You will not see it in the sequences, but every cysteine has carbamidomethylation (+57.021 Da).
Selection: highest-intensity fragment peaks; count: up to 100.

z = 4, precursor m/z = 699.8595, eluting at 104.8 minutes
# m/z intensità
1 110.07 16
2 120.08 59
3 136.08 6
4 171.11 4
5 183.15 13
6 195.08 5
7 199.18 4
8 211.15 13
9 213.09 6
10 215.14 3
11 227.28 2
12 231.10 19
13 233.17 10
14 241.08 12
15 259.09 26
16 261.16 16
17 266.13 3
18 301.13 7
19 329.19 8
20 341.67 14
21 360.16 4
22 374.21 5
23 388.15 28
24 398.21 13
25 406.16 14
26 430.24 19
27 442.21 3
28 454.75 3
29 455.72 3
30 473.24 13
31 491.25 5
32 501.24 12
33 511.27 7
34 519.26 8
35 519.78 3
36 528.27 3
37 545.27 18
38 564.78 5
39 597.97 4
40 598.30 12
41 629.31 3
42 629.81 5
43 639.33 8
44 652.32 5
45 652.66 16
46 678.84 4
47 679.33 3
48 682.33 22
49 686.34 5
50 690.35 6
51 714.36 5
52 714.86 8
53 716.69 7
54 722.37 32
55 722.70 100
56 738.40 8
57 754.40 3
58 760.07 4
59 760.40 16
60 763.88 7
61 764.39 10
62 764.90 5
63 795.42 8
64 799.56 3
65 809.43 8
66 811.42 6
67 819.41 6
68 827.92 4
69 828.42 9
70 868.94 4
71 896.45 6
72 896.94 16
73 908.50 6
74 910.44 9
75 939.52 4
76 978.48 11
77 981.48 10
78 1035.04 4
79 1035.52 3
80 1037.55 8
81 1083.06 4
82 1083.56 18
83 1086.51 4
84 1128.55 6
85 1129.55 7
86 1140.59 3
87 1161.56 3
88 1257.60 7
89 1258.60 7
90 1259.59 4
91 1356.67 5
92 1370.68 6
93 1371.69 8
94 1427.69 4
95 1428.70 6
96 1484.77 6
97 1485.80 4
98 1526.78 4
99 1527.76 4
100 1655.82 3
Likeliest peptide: EEFLIPIYHQVAVQ[Deamidated]FADLHDTPGR (0.99)
Modified residues: deamidation on Q14
Formula: C129H190N32O38
Calculated mass: 2795.3919 Da
Precursor mass error: +6.1 ppm
Bond coverage: 19 of 23
Neutral mass: 2795.409 Da
Peak annotations:
110.07 → imm(H)
120.08 → imm(F)
136.08 → imm(Y)
171.11 → int VA
183.15 → int IP-CO
211.15 → int IP
231.10 → a2
233.17 → int FL-CO
241.08 → b2-H2O
259.09 → b2
261.16 → int FL
266.13 → int HQ
301.13 → int YH
329.19 → y3
341.67 → y6²⁺
374.21 → int PIY
388.15 → b3-H2O
398.21 → y7²⁺
406.16 → b3
430.24 → y4
455.72 → y8²⁺
491.25 → y9²⁺
501.24 → b4-H2O
511.27 → int PIYH
545.27 → y5
564.78 → y10²⁺
597.97 → y16³⁺
629.31 → y11²⁺
639.33 → int PIYHQ
652.32 → y17³⁺
678.84 → y12²⁺
682.33 → y6
714.36 → y13²⁺
714.86 → y13²⁺ iso1
722.37 → y19³⁺
738.40 → int PIYHQV
760.07 → y20³⁺
763.88 → y14²⁺
764.39 → y14²⁺ iso1
795.42 → y7
819.41 → y15-NH3²⁺
827.92 → y15²⁺
896.45 → y16²⁺
910.44 → y8
981.48 → y9
1083.06 → y19²⁺
1128.55 → y10
1129.55 → y10 iso1
1257.60 → y11
1258.60 → y11 iso1
1356.67 → y12
1427.69 → y13
1428.70 → y13 iso1
1526.78 → y14

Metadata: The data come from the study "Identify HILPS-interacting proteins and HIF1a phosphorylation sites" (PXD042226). The sample was taken from Homo sapiens. The sample: material: RNA pull-down eluate; treatment: bait: biotinylated antisense HILPS RNA (control). The proteins were cleaved with trypsin. Setup: Q Exactive, HCD.